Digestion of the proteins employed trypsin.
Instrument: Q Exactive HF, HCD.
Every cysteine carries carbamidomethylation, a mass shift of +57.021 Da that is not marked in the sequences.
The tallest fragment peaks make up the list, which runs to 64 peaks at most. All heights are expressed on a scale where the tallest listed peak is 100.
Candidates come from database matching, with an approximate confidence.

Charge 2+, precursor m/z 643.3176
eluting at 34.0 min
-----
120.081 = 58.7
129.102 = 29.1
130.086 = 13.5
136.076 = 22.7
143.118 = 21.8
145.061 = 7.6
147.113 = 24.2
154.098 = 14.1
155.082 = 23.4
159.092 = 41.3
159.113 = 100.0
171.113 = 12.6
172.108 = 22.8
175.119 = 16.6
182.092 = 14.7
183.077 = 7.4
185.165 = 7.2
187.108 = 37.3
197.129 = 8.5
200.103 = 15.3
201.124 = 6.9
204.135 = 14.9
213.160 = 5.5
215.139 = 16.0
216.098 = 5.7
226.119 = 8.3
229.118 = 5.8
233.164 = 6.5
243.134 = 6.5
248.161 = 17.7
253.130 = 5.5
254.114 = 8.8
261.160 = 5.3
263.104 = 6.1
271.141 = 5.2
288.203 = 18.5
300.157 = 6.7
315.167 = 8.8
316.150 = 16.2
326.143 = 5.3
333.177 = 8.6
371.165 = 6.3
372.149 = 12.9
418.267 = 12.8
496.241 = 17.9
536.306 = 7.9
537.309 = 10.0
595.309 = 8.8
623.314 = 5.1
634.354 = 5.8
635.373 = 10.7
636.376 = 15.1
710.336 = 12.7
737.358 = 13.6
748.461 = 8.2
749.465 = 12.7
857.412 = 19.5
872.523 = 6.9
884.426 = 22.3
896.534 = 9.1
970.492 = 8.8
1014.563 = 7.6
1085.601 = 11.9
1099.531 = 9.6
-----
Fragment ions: 147.113 [y1 +K], 204.135 [y2 +G], 333.177 [y3 +E], 496.241 [y4 +Y], 595.309 [y5 +V], 710.336 [y6 +D], 857.412 [y7 +F], 970.492 [y8 +L], 1099.531 [y9 +E], 187.108 [b2 +SV], 316.150 [b3 +E], 129.102 [y1-H2O], 130.086 [y1-NH3], 315.167 [y3-H2O], 159.113 [a2], 201.124 [internal-VE-CO], 215.139 [internal-EL-CO], 229.118 [internal-VE], 233.164 [internal-LF-CO], 243.134 [internal-EL], 261.160 [internal-LF], 263.104 [internal-FD], 120.081 [Imm-F], 136.076 [Imm-Y]
Best candidate: SVELFDVYEGK
P(correct): 0.99
Theoretical neutral mass: 1284.6238 Da | Mass error: -2.4 ppm | Backbone bonds with an ion: 9 of 10 | Neutral mass: 1284.621 Da